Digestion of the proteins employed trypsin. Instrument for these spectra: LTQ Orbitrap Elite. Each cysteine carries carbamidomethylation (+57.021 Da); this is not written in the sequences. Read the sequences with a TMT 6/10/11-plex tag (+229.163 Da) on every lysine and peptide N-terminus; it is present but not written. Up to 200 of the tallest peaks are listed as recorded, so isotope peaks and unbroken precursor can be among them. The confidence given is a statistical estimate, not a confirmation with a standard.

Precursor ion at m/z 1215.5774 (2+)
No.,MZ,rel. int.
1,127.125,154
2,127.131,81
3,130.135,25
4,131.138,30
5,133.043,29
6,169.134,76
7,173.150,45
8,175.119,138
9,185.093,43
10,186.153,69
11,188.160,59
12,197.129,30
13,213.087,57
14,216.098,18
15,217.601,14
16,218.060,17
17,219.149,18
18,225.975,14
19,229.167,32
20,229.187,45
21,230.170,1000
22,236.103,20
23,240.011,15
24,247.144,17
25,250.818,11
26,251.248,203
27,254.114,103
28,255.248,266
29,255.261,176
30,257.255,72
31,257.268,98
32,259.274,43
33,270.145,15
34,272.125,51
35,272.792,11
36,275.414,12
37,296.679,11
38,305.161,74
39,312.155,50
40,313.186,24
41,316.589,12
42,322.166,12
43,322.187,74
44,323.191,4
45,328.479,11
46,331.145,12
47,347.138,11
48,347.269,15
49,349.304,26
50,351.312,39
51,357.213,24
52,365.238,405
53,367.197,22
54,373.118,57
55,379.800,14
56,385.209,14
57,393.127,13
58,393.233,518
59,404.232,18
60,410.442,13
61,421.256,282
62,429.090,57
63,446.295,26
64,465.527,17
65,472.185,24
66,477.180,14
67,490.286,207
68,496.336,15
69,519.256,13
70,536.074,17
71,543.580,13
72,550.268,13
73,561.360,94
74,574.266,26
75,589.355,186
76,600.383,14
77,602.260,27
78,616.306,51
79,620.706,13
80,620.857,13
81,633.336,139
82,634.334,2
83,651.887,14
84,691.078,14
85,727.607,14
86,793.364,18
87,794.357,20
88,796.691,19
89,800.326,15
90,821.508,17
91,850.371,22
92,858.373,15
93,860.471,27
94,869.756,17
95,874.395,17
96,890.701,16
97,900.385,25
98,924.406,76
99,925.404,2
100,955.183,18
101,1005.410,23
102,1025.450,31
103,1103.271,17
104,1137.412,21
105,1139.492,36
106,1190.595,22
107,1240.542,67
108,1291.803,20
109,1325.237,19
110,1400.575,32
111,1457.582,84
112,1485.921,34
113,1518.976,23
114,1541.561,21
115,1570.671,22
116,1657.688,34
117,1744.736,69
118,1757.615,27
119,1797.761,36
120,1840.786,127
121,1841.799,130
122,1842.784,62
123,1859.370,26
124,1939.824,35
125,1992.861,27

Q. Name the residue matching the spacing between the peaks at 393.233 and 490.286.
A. The gap is 97.053, which matches proline (P), residue mass 97.053.

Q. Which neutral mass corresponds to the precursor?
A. 2429.140 Da, where the mass equals 2 times (m/z − 1.00728).

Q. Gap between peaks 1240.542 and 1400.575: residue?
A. They sit 160.033 apart, and that matches cysteine (C) with carbamidomethylation (residue mass 160.031).

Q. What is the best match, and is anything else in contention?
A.
  YPVPSSLGCTNTMCPDVFR (prob. 99%)

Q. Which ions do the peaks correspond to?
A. [(230.17, "intact tag"), (393.23, "b1"), (365.24, "a1"), (421.26, "y3"), (490.29, "b2"), (589.36, "b3"), (127.13, "reporter"), (633.34, "y5"), (175.12, "y1"), (254.11, "int. PSS-H2O"), (561.36, "a3"), (127.13, "reporter"), (924.41, "y7"), (169.13, "int. PV-CO"), (322.19, "y2"), (305.16, "y2-NH3"), (1744.74, "y15"), (1240.54, "y10"), (373.12, "int. CPD"), (213.09, "int. PD"), (272.13, "int. PSS"), (616.31, "y5-NH3"), (312.16, "int. PDV"), (185.09, "int. PS"), (1139.49, "y9"), (1400.58, "y11"), (1025.45, "y8"), (131.14, "reporter"), (197.13, "int. PV"), (133.04, "C(cam) immonium"), (1992.86, "b16-NH3"), (860.47, "b6"), (602.26, "int. PSSLGC"), (130.14, "reporter"), (472.19, "int. CPDV"), (1570.67, "y13"), (793.36, "y6"), (216.10, "int. TN"), (404.23, "y3-NH3"), (219.15, "int. VF-CO"), (218.06, "int. GC"), (247.14, "int. VF"), (385.21, "int. PSSL"), (519.26, "y4-NH3"), (393.13, "int. TMC"), (331.15, "int. LGC"), (347.14, "int. NTM"), (323.19, "y2 M+1"), (634.33, "y5 M+1"), (925.40, "y7 M+1")]

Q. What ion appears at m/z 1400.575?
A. m/z 1400.575 is assigned as y11, that is, the last 11 residues (CTNTMCPDVFR), charge 1+.